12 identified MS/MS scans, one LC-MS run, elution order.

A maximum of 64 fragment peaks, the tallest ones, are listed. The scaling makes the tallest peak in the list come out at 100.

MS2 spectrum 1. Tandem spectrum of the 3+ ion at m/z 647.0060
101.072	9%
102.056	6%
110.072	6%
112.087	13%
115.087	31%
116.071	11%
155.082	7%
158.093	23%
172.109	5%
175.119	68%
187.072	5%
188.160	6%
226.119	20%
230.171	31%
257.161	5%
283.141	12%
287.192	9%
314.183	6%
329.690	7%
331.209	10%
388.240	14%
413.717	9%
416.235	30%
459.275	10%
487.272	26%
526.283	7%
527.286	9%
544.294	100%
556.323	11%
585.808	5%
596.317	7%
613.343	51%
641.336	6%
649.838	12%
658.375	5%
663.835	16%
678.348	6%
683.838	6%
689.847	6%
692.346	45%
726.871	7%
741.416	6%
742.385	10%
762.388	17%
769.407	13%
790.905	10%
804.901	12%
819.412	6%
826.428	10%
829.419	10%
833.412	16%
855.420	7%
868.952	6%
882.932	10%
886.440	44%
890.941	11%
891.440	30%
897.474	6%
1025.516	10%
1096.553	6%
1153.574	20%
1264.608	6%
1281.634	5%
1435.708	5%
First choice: [TMT6plex]-GEAGPQGARGSEGPQGVR
Confidence: 99%
Protein match: Collagen alpha-1(I) chain (Col1a1, P11087)
Measured neutral mass: 1937.996 Da
Residues whose order the peaks leave open: A8-R9, P14-Q15
Assigned peaks: 101.072 Imm-Q, 102.056 Imm-E, 112.087 Imm-R-17, 155.082 int. GP, 158.093 y1-17, 175.119 y1, 187.072 int. EG, 226.119 int. PQ, 230.171 intact tag, 257.161 y2-17, 283.141 int. GPQ, 287.192 b1, 314.183 y3-17, 331.209 y3, 388.240 a2, 416.235 b2, 487.272 b3, 526.283 b4-18, 527.286 b9^2+, 544.294 b4, 556.323 y5, 585.808 y12^2+, 596.317 y6-17, 613.343 y6, 649.838 y13^2+, 663.835 b12^2+, 683.838 b13-17^2+, 689.847 y14-17^2+, 692.346 b13^2+, 726.871 y15^2+, 742.385 y7, 762.388 y16^2+, 769.407 b6, 804.901 b15^2+, 826.428 b7, 829.419 y8, 833.412 b16^2+, 886.440 y9, 1025.516 y10-17, 1096.553 y11-17, 1153.574 y12-17, 1281.634 y13-17, 1435.708 y15-17

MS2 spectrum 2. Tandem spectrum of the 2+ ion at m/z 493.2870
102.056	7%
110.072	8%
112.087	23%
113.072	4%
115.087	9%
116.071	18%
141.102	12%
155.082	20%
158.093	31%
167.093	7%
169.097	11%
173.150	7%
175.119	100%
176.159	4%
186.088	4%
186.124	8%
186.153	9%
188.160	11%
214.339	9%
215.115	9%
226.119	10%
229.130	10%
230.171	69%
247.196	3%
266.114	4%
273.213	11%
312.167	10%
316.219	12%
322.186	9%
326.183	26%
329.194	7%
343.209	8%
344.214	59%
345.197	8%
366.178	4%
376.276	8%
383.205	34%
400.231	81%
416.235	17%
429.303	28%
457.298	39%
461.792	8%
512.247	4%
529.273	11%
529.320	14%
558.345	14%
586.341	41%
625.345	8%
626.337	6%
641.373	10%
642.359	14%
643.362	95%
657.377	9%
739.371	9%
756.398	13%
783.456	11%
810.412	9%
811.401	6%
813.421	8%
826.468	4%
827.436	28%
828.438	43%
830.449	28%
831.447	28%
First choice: [TMT6plex]-NLEGPAR
Confidence: 99%
Protein match: Solute carrier family 2, facilitated glucose transporter member 4 (Slc2a4, P14142)
Measured neutral mass: 984.559 Da
Residues whose order the peaks leave open: P5-A6
Assigned peaks: 102.056 Imm-E, 112.087 Imm-R-17, 141.102 int. PA-28, 155.082 int. GP, 158.093 y1-17, 169.097 int. PA, 175.119 y1, 226.119 int. GPA, 229.130 y2-17, 230.171 intact tag, 316.219 a1, 326.183 y3-17, 343.209 y3, 344.214 b1, 383.205 y4-17, 400.231 y4, 429.303 a2, 457.298 b2, 512.247 y5-17, 529.273 y5, 558.345 a3, 586.341 b3, 626.337 b4-17, 642.359 y6, 643.362 b4

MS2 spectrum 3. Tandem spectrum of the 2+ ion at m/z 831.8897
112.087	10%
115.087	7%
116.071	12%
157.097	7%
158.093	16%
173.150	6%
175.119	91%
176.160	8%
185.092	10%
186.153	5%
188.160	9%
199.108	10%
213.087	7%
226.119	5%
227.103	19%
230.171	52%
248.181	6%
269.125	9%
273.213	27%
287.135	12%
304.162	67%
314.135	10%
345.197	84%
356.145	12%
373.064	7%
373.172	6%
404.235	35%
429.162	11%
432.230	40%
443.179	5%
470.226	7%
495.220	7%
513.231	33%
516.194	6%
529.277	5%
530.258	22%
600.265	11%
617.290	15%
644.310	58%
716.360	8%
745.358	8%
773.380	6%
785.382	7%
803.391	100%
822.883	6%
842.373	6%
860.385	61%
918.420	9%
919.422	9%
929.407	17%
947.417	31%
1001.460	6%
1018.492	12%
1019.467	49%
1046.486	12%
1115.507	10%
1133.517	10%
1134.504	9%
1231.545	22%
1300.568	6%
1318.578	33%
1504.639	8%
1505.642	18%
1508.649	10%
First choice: [TMT6plex]-DSPDTDSVSPEER
Confidence: 99%
Protein match: Xin actin-binding repeat-containing protein 2 (Xirp2, Q4U4S6)
Measured neutral mass: 1661.765 Da
Residues whose order the peaks leave open: P3-D4, P10-E11
Assigned peaks: 112.087 Imm-R-17, 157.097 int. SP-28, 158.093 y1-17, 175.119 y1, 185.092 int. SP, 199.108 int. PE-28, 213.087 int. PD, 227.103 int. PE, 230.171 intact tag, 287.135 y2-17, 304.162 y2, 314.135 int. PDT, 345.197 b1, 356.145 int. PEE, 404.235 a2, 429.162 int. PDTD, 432.230 b2, 443.179 int. SPEE, 513.231 y4-17, 516.194 int. PDTDS, 530.258 y4, 600.265 y5-17, 617.290 y5, 644.310 b4, 716.360 y6, 745.358 b5, 785.382 y7-18, 803.391 y7, 822.883 prec-18^2+, 842.373 b6-18, 860.385 b6, 918.420 y8, 919.422 a7, 929.407 b7-18, 947.417 b7, 1001.460 y9-18, 1018.492 a8, 1019.467 y9, 1046.486 b8, 1115.507 b9-18, 1133.517 b9, 1231.545 y11, 1300.568 y12-18, 1318.578 y12

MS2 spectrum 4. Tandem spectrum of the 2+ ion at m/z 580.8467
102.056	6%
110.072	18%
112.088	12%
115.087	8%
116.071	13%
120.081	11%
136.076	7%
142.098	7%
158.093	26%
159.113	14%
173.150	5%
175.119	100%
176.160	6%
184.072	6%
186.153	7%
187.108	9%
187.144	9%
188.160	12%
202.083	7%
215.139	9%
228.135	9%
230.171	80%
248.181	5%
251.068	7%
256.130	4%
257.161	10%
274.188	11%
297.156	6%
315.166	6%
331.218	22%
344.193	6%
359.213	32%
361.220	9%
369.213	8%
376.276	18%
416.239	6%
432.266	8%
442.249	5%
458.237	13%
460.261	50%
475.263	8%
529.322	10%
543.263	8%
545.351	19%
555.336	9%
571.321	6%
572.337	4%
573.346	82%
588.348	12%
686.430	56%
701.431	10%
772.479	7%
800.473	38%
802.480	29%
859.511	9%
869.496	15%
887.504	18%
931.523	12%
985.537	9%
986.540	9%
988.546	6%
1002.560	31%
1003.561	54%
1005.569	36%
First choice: [TMT6plex]-ETILNSVR
Confidence: 99%
Protein match: Ribosome-releasing factor 2, mitochondrial (Gfm2, Q8R2Q4)
Measured neutral mass: 1159.679 Da
Residues whose order the peaks leave open: none
Assigned peaks: 102.056 Imm-E, 112.088 Imm-R-17, 158.093 y1-17, 159.113 int. SV-28, 175.119 y1, 184.072 int. NS-18, 187.108 int. SV, 187.144 int. TI-28, 202.083 int. NS, 215.139 int. TI, 228.135 int. LN, 230.171 intact tag, 257.161 y2-17, 274.188 y2, 297.156 int. LNS-18, 315.166 int. LNS, 331.218 a1, 344.193 y3-17, 359.213 b1, 361.220 y3, 432.266 a2, 442.249 b2-18, 458.237 y4-17, 460.261 b2, 475.263 y4, 545.351 a3, 555.336 b3-18, 571.321 y5-17, 572.337 prec-17^2+, 573.346 b3, 588.348 y5, 686.430 b4, 701.431 y6, 772.479 a5, 800.473 b5, 802.480 y7, 859.511 a6, 869.496 b6-18, 887.504 b6

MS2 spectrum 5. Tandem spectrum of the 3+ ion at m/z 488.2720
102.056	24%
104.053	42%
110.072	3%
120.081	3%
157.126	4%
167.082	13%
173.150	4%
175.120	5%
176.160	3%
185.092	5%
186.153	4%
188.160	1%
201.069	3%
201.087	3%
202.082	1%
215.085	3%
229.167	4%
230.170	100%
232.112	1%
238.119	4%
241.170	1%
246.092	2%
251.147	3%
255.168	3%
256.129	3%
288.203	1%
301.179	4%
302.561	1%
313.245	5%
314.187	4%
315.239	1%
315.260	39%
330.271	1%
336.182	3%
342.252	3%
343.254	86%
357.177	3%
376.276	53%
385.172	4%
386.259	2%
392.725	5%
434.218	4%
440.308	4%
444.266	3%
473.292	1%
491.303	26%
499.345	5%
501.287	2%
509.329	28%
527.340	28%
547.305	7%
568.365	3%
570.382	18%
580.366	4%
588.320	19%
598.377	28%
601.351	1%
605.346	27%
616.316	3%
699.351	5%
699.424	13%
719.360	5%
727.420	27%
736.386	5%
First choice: [TMT6plex]-IPSAEMNDK[TMT6plex]
Confidence: 99%
Protein match: Titin (Ttn, A2ASS6)
Measured neutral mass: 1461.794 Da
Residues whose order the peaks leave open: none
Assigned peaks: 102.056 Imm-E, 104.053 Imm-M, 167.082 int. PS-18, 185.092 int. PS, 201.087 int. AE, 230.170 intact tag, 238.119 int. PSA-18, 246.092 int. MN, 256.129 int. PSA, 315.260 a1, 343.254 b1, 376.276 y1, 385.172 int. PSAE, 440.308 b2, 473.292 y2-18, 491.303 y2, 499.345 a3, 509.329 b3-18, 527.340 b3, 570.382 a4, 580.366 b4-18, 588.320 y3-17, 598.377 b4, 605.346 y3, 699.424 a5, 719.360 y4-17, 727.420 b5, 736.386 y4

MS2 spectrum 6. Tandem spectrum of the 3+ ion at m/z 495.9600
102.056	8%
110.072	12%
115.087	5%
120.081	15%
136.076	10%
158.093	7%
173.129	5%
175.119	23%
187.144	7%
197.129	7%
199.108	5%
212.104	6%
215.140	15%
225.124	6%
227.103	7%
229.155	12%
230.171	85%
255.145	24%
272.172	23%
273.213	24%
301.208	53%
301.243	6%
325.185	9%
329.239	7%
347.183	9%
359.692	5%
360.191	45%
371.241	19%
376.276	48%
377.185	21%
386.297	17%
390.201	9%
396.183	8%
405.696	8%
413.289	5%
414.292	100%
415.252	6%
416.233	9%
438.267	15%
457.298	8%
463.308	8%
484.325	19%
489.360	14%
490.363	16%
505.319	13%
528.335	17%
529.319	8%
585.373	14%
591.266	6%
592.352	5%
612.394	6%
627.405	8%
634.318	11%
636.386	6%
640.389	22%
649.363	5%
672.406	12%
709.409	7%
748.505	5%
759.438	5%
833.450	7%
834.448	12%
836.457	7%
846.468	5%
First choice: [TMT6plex]-AIPESSSTLVPR
Confidence: 90%
Protein match: Adenine nucleotide translocase lysine N-methyltransferase (Antkmt, Q501J2)
Measured neutral mass: 1484.858 Da
Residues whose order the peaks leave open: P3-E4
Assigned peaks: 102.056 Imm-E, 158.093 y1-17, 175.119 y1, 230.171 intact tag, 255.145 y2-17, 272.172 y2, 273.213 a1, 301.208 b1, 371.241 y3, 386.297 a2, 414.292 b2, 484.325 y4, 585.373 y5, 612.394 a4, 640.389 b4, 672.406 y6, 709.409 b5-18, 759.438 y7, 846.468 y8

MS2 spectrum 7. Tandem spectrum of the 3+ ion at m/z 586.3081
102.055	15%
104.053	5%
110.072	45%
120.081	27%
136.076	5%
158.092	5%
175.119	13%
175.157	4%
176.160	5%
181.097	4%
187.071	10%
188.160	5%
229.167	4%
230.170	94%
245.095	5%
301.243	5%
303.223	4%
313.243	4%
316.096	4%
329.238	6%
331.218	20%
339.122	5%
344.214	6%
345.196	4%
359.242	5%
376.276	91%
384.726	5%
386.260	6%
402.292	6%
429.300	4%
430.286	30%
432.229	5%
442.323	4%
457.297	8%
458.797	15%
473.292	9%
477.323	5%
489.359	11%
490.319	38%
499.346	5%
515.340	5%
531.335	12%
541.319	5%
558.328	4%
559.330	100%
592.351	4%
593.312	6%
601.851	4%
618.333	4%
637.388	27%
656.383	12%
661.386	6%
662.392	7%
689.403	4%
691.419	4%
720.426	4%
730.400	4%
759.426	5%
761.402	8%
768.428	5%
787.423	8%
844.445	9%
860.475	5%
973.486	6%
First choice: [TMT6plex]-TVEPMGEM[Oxidation]FNK[TMT6plex]
Confidence: 99%
Protein match: Apolipoprotein A-IV (Apoa4, P06728)
Measured neutral mass: 1755.902 Da
Residues whose order the peaks leave open: none
Assigned peaks: 102.055 Imm-E, 104.053 Imm-M, 120.081 Imm-F, 187.071 int. GE, 230.170 intact tag, 303.223 a1, 331.218 b1, 376.276 y1, 402.292 a2, 430.286 b2, 473.292 y2-17, 490.319 y2, 531.335 a3, 541.319 b3-18, 559.330 b3, 637.388 y3, 656.383 b4, 720.426 y4-64, 759.426 a5, 787.423 b5, 844.445 b6, 973.486 b7

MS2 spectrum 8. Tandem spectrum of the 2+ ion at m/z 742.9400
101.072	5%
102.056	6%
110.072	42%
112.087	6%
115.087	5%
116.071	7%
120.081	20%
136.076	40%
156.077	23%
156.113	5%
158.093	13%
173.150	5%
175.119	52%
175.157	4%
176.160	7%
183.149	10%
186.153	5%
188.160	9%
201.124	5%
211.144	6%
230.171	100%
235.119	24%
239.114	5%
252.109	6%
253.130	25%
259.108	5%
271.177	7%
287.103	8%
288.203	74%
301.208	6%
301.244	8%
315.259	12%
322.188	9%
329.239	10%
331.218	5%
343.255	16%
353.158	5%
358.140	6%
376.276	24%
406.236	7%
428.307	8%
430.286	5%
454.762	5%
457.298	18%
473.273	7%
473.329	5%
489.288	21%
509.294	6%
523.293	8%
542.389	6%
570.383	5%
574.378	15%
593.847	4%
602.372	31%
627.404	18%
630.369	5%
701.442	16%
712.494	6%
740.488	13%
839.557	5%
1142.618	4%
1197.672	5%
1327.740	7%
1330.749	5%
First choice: [TMT6plex]-LNLGLVNEDIR
Confidence: 99%
Protein match: Guanine nucleotide exchange protein SMCR8 (Smcr8, Q3UMB5)
Measured neutral mass: 1483.865 Da
Residues whose order the peaks leave open: N7-D9
Assigned peaks: 102.056 Imm-E, 112.087 Imm-R-17, 158.093 y1-17, 175.119 y1, 230.171 intact tag, 271.177 y2-17, 288.203 y2, 315.259 a1, 343.255 b1, 457.298 b2, 542.389 a3, 570.383 b3, 627.404 b4, 712.494 a5, 740.488 b5, 839.557 b6, 1142.618 y10, 1197.672 b9

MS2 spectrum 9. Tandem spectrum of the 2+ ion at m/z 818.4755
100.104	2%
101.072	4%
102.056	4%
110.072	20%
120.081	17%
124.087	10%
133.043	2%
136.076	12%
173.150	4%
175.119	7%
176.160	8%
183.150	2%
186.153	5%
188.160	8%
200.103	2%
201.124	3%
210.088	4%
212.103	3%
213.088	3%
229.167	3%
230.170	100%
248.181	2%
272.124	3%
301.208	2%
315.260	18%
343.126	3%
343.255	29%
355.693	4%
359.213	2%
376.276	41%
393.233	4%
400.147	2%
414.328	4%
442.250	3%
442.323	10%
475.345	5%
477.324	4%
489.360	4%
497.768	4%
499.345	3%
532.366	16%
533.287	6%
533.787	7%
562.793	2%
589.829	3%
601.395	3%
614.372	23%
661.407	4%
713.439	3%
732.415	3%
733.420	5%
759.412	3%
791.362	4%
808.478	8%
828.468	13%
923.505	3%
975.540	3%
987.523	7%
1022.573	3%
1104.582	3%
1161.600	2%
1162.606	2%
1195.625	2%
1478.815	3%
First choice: [TMT6plex]-LVGDVDFEGVK[TMT6plex]
Confidence: 99%
Protein match: Bifunctional methylenetetrahydrofolate dehydrogenase/cyclohydrolase, mitochondrial (Mthfd2, P18155)
Measured neutral mass: 1634.936 Da
Residues whose order the peaks leave open: none
Assigned peaks: 102.056 Imm-E, 120.081 Imm-F, 230.170 intact tag, 272.124 int. VGD, 315.260 a1, 343.255 b1, 376.276 y1, 414.328 a2, 442.323 b2, 475.345 y2, 499.345 b3, 532.366 y3, 614.372 b4, 661.407 y4, 713.439 b5, 808.478 y5, 828.468 b6, 923.505 y6, 975.540 b7, 1022.573 y7, 1104.582 b8, 1161.600 b9, 1162.606 b9 isotope

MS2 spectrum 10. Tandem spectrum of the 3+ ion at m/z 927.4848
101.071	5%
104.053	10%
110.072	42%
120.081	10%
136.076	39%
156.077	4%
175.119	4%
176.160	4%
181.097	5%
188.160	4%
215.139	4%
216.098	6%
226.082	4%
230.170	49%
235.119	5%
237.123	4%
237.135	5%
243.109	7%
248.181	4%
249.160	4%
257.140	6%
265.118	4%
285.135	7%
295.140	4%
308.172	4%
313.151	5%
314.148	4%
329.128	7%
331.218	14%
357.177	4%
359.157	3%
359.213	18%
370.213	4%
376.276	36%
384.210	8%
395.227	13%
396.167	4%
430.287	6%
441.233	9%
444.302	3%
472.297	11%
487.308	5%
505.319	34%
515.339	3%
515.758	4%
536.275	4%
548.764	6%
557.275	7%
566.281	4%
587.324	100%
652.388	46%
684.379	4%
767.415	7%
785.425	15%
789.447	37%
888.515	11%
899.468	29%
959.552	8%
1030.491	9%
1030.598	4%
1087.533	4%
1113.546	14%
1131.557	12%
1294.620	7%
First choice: [TMT6plex]-ELDPTNMTYITNQAAVHFEK[TMT6plex]
Confidence: 99%
Protein match: Stress-induced-phosphoprotein 1 (Stip1, Q60864)
Measured neutral mass: 2779.433 Da
Residues whose order the peaks leave open: M7-T8, I10-Q13
Assigned peaks: 101.071 Imm-Q, 104.053 Imm-M, 110.072 Imm-H, 120.081 Imm-F, 136.076 Imm-Y, 215.139 int. IT, 216.098 int. TN, 230.170 intact tag, 237.123 int. TY-28, 237.135 int. VH, 243.109 int. NQ, 257.140 int. HF-28, 265.118 int. TY, 285.135 int. HF, 295.140 int. PTN-18, 308.172 int. AVH, 313.151 int. PTN, 314.148 int. NQA, 331.218 a1, 359.213 b1, 376.276 y1, 395.227 y4^2+, 444.302 a2, 472.297 b2, 487.308 y2-18, 505.319 y2, 587.324 b3, 652.388 y3, 684.379 b4, 767.415 b5-18, 785.425 b5, 789.447 y4, 888.515 y5, 899.468 b6, 959.552 y6, 1030.598 y7, 1113.546 b8-18, 1131.557 b8, 1294.620 b9

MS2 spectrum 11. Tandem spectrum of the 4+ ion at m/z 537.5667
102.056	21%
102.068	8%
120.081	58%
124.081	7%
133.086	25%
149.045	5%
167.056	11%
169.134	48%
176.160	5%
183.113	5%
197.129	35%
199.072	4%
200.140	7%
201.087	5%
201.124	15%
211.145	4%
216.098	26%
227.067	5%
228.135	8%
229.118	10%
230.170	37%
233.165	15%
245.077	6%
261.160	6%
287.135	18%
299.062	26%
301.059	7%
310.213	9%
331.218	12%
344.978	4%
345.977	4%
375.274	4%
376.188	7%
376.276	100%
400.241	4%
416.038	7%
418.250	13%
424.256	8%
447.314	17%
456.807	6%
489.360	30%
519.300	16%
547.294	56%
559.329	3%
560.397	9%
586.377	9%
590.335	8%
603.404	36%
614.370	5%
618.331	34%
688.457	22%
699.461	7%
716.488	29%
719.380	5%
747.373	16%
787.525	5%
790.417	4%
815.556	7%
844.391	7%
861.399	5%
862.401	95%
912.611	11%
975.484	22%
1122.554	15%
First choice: [TMT6plex]-TSEAEDIFIPVLNIK[TMT6plex]
Confidence: 99%
Protein match: Exopolyphosphatase PRUNE1 (Prune1, Q8BIW1)
Measured neutral mass: 2146.238 Da
Residues whose order the peaks leave open: none
Assigned peaks: 102.056 Imm-E, 120.081 Imm-F, 169.134 int. PV-28, 197.129 int. PV, 200.140 int. LN-28, 201.087 int. EA, 201.124 int. DI-28, 211.145 int. IP, 227.067 int. ED-18, 228.135 int. LN, 229.118 int. DI, 230.170 intact tag, 233.165 int. IF-28, 245.077 int. ED, 261.160 int. IF, 310.213 int. IPV, 331.218 b1, 376.188 int. DIF, 376.276 y1, 400.241 b2-18, 418.250 b2, 424.256 int. PVLN, 456.807 y6^2+, 489.360 y2, 519.300 a3, 547.294 b3, 586.377 y3-17, 590.335 a4, 603.404 y3, 618.331 b4, 699.461 y4-17, 716.488 y4, 719.380 a5, 747.373 b5, 815.556 y5, 844.391 b6-18, 862.401 b6, 912.611 y6, 975.484 b7, 1122.554 b8

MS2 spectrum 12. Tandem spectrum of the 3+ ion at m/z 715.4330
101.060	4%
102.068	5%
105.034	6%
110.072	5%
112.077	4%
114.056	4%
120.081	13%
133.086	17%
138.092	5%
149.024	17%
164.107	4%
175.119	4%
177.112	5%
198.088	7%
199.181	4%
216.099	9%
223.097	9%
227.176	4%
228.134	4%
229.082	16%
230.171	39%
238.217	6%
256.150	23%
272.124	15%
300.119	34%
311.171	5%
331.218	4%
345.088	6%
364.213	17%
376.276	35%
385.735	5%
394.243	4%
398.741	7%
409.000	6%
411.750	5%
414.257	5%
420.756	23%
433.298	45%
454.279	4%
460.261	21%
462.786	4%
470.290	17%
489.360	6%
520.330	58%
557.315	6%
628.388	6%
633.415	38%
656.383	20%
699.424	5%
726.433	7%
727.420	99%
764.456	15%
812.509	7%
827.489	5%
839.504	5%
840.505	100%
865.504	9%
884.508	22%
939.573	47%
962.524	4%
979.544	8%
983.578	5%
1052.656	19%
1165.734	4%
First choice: [TMT6plex]-TEPVALVLLNTMLSGK[TMT6plex]
Confidence: 99%
Protein match: Leukemia inhibitory factor receptor (Lifr, P42703)
Measured neutral mass: 2143.277 Da
Residues whose order the peaks leave open: none
Assigned peaks: 198.088 int. NT-18, 199.181 int. LL-28, 216.099 int. NT, 227.176 int. LL, 228.134 int. LN, 230.171 intact tag, 331.218 b1, 376.276 y1, 433.298 y2, 460.261 b2, 520.330 y3, 557.315 b3, 628.388 a4, 633.415 y4, 656.383 b4, 699.424 a5, 727.420 b5, 764.456 y5, 812.509 a6, 840.505 b6, 865.504 y6, 939.573 b7, 962.524 y7-17, 979.544 y7, 1052.656 b8, 1165.734 b9

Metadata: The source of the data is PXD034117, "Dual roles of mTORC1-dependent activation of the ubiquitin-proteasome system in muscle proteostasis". Sample organism: Mus musculus. Sample conditions: material: skeletal muscle. Protease: trypsin. The peptides were measured on Q Exactive HF.